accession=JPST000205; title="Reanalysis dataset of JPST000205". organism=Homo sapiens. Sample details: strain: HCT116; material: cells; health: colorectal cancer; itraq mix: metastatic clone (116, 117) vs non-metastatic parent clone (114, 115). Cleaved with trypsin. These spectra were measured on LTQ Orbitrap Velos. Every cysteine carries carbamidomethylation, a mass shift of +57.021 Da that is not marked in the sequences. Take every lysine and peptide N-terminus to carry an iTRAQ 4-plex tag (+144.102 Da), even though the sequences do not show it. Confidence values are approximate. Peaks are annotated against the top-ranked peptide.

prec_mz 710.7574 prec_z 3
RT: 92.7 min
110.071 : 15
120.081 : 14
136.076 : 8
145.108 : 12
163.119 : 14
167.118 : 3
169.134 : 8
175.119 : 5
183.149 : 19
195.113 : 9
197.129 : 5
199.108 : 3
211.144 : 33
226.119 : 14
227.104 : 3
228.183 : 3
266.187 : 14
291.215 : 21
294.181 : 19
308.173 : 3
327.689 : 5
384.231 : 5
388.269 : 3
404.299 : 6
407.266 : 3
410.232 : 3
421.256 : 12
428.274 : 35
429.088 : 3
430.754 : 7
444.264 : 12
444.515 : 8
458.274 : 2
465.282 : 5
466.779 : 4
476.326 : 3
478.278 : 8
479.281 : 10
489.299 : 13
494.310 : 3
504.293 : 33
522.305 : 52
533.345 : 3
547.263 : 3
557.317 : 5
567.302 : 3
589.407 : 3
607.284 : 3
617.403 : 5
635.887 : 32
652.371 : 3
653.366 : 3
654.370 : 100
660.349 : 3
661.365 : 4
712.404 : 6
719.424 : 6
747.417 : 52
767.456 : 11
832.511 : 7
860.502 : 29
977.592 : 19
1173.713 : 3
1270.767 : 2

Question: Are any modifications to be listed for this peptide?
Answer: No.

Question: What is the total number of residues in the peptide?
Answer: Residue count: 16.

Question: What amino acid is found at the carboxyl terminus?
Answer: Lysine [K].

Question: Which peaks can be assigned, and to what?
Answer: 291.215 y_1 +K, 428.274 y_2 +H, 557.317 y_3 +E, 654.370 y_4 +P, 327.689 y_4^2, 767.456 y_5 +I, 384.231 y_5^2, 977.592 y_7 +PI, 489.299 y_7^2, 1173.713 y_9 +PV, 1270.767 y_10 +P, 635.887 y_10^2, 308.173 b_1 +Y, 421.256 b_2 +L, 522.305 b_3 +T, 747.417 b_5 +PQ, 860.502 b_6 +L, 504.293 b_3-18, 494.310 a_3, 719.424 a_5, 832.511 a_6, 167.118 internal-PP-28, 169.134 internal-PV-28, 183.149 internal-LP-28, 195.113 internal-PP, 197.129 internal-PV, 199.108 internal-TP, 211.144 internal-LP, 226.119 internal-PQ, 227.104 internal-PE, 294.181 internal-PPV, 407.266 internal-LPPV, 617.403 internal-PPVPII, 110.071 H immonium, 136.076 Y immonium, 145.108 tag ion

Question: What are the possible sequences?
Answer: YLTPQLPPVPIIPEHK
Certainty: 99%

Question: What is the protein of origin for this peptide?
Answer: Krueppel-like factor 5 (KLF5, Q13887), residues 95 to 110.

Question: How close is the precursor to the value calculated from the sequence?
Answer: The error is +0.5 ppm relative to the theoretical m/z of 710.7570.

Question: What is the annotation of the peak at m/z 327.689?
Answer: The peak at m/z 327.689 is y_4^2: the last 4 residues (PEHK), charge 2+.

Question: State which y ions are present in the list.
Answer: y1, y2, y3, y4, y5, y7, y9 and y10.